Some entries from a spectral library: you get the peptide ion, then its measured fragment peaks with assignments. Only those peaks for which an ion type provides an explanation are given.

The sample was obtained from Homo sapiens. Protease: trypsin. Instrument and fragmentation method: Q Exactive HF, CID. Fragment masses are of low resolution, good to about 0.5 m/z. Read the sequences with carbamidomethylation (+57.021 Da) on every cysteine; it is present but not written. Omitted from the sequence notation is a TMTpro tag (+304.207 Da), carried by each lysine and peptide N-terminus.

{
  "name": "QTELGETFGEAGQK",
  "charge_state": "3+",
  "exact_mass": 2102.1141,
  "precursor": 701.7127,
  "mz_array": [433.24, 451.28, 452.29, 506.25, 520.90, 523.41, 532.31, 579.40, 596.96, 605.87, 619.37, 625.50, 634.33, 636.38, 637.42, 663.33, 690.01, 725.50, 734.26, 763.01, 776.44, 818.16, 893.48, 962.50, 963.50, 1045.51, 1063.56, 1210.62],
  "intensity_array": [7, 82, 10, 8, 7, 22, 12, 34, 86, 17, 19, 7, 28, 100, 15, 12, 31, 14, 55, 31, 22, 10, 15, 43, 8, 9, 25, 15],
  "assignment": ["b_1", "y_1", "y_1 isotope", "a_2", "y_7 2+", "b_7-H2O 2+", "b_7 2+", "y_2", "b_8-H2O 2+", "b_8 2+", "y_3-NH3", "b_9-H2O 2+", "b_9 2+", "y_3", "y_3 isotope", "b_3", "b_10-H2O 2+", "b_11-H2O 2+", "b_11 2+", "b_12 2+", "b_4", "b_13-H2O 2+", "y_6", "b_6", "b_6 isotope", "b_7-H2O", "b_7", "b_8"]
}
Confidence: 99%

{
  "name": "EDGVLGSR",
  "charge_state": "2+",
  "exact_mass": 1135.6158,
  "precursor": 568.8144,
  "mz_array": [434.39, 549.26, 559.82, 588.35, 589.27, 703.41, 705.34, 818.40, 962.48],
  "intensity_array": [17, 85, 42, 100, 11, 16, 23, 19, 12],
  "assignment": ["b_1", "b_2", "parent-H2O 2+", "y_6", "y_6 isotope", "y_7", "b_4", "b_5", "b_7"]
}
Confidence: 98%

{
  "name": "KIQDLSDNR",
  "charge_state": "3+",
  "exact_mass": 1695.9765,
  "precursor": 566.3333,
  "mz_array": [272.18, 289.18, 369.29, 489.93, 538.33, 547.39, 560.58, 604.22, 702.34, 705.02],
  "intensity_array": [11, 36, 4, 4, 4, 25, 8, 14, 3, 100],
  "assignment": ["y_2-NH3", "y_2", "b_1 2+", "b_3 2+", "b_4-H2O 2+", "b_4 2+", "parent-H2O 3+", "y_5 or b_5 2+", "y_6-NH3", "b_7 2+"]
}
Confidence: 95%

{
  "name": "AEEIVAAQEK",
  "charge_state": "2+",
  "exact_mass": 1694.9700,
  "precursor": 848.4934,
  "mz_array": [376.24, 451.33, 505.30, 580.38, 634.33, 691.39, 708.43, 719.42, 747.48, 748.49, 779.41, 839.74, 917.50, 918.51, 949.58, 988.56, 1062.64, 1116.58, 1191.71, 1245.66, 1320.69],
  "intensity_array": [17, 40, 22, 34, 51, 18, 36, 11, 100, 16, 59, 37, 58, 12, 56, 41, 24, 27, 19, 27, 17],
  "assignment": ["b_1", "y_1", "b_2", "y_2", "b_3", "y_3-NH3", "y_3", "a_4", "b_4", "b_4 isotope", "y_4", "parent-H2O 2+", "b_6", "b_6 isotope", "y_6", "b_7", "y_7", "b_8", "y_8", "b_9", "y_9"]
}
Confidence: 98%